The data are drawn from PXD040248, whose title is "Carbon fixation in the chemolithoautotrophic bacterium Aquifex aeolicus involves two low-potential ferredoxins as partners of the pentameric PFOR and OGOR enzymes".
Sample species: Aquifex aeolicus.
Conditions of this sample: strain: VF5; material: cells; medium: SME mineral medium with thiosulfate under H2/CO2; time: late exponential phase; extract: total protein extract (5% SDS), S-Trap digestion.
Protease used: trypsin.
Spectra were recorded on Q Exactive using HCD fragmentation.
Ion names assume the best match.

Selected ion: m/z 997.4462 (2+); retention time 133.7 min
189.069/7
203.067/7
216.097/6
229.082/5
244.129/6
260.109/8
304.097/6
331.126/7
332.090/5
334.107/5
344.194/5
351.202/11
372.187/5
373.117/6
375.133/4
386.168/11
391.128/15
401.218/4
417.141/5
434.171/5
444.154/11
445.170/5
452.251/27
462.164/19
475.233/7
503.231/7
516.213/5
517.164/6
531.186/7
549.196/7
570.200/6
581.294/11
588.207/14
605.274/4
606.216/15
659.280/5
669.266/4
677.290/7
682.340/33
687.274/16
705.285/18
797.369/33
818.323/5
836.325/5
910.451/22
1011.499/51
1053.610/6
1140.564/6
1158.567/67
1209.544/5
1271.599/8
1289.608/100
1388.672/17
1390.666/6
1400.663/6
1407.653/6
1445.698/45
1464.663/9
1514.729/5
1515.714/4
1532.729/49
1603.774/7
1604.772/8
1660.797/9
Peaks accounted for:
189.069 → int MG
203.067 → b2
216.097 → int GAS
244.129 → int SGV
304.097 → int DMG
334.107 → b3
351.202 → y3
373.117 → b4-H2O
375.133 → int DMGA
391.128 → b4
434.171 → a5
444.154 → b5-H2O
452.251 → y4
462.164 → b5
531.186 → b6-H2O
549.196 → b6
581.294 → y5
588.207 → b7-H2O
606.216 → b7
677.290 → a8
682.340 → y6
687.274 → b8-H2O
705.285 → b8
797.369 → y7
818.323 → b9-H2O
836.325 → b9
910.451 → y8
1011.499 → y9
1140.564 → y10-H2O
1158.567 → y10
1271.599 → y11-H2O
1289.608 → y11
1388.672 → y12
1445.698 → y13
1514.729 → y14-H2O
1515.714 → y14-NH3
1532.729 → y14
1603.774 → y15
1604.772 → y15 13C
1660.797 → y16
Peptide matches:
- SDMGASGVMFTLDTETGFK | 99%
Modifications: none
Chemical formula: C85H132N20O31S2
Bonds covered: 15 of 18
Order not fixed by the main ion series: S1-D2, G17-K19